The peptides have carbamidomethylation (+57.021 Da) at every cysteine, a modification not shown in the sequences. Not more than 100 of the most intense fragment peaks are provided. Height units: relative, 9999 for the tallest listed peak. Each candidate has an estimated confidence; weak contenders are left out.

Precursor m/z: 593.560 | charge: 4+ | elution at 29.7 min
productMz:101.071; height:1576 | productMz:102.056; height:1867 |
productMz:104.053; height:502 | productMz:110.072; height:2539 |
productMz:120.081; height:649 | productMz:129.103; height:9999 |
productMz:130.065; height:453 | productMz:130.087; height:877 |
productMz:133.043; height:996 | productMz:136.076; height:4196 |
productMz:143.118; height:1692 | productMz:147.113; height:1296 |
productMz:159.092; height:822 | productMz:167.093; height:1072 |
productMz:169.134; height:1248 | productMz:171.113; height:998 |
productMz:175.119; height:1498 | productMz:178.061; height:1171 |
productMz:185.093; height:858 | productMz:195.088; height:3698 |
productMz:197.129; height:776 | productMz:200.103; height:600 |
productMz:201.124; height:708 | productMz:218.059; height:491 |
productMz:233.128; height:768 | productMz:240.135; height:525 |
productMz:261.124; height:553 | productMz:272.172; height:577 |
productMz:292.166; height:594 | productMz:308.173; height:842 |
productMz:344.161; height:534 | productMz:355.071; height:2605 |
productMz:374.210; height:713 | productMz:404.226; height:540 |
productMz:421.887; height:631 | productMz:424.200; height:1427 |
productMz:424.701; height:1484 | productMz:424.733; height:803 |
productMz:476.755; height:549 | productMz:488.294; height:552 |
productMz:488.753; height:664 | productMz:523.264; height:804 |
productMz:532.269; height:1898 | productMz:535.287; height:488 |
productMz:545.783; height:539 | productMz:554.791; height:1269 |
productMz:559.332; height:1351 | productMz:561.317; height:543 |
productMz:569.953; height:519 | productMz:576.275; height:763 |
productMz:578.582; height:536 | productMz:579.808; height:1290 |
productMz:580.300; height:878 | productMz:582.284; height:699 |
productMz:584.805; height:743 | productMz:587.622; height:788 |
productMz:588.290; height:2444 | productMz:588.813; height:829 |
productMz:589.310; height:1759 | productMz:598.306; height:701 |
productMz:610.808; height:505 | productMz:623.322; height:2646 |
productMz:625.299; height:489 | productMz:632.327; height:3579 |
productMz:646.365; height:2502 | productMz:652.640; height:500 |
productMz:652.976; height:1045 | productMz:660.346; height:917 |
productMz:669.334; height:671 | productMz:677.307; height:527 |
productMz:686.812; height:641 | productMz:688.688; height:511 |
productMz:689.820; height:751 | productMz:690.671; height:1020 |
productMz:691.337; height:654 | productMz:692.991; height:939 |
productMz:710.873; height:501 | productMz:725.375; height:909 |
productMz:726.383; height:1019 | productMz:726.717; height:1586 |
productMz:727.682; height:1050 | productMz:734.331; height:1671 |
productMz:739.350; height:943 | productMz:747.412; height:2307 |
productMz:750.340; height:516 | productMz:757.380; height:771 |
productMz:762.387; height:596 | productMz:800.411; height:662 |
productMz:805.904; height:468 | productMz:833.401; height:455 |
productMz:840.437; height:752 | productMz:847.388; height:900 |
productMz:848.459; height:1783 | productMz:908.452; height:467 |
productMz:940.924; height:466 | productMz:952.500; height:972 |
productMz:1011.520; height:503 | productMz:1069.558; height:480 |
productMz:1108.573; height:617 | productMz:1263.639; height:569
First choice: GHLSRPEAQSLSPYTTSANRAK (high, 99%)
Mods: none
Elemental formula: C100H163N33O34
Monoisotopic mass: 2370.2040 Da
Intensity explained: 56%
Bonds covered: 13 of 21
Species: Homo sapiens
Observed mass: 2370.211 Da
Ions assigned: immonium Q (101.071) | immonium E (102.056) | immonium H (110.072) | y1-H2O (129.103) | y1-NH3 (130.087) | immonium Y (136.076) | y1 (147.113) | a2 (167.093) | SP internal (185.093) | b2 (195.088) | AQ internal (200.103) | y2-NH3 (201.124) | PY-CO internal (233.128) | PY internal (261.124) | b3 (308.173) | y7 2+ (374.210) | b12 3+ (421.887) | y8 2+ (424.733) | y4 (488.294) | b9 2+ (488.753) | b10-H2O 2+ (523.264) | b10 2+ (532.269) | y10-H2O 2+ (545.783) | y10 2+ (554.791) | y5 (559.332) | b11-H2O 2+ (579.808) | b11-NH3 2+ (580.300) | b11 2+ (588.813) | y11 2+ (598.306) | b12-H2O 2+ (623.322) | b12 2+ (632.327) | y6 (646.365) | y19 3+ (688.688) | y20 3+ (726.383) | y20 3+ isotope (726.717) | y7 (747.412) | b14 2+ (762.387) | y8 (848.459) | y9 (1011.520) | y10 (1108.573) | b12 (1263.639)

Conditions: organism=Homo sapiens. The proteins had been digested by trypsin. The fragments were produced by HCD.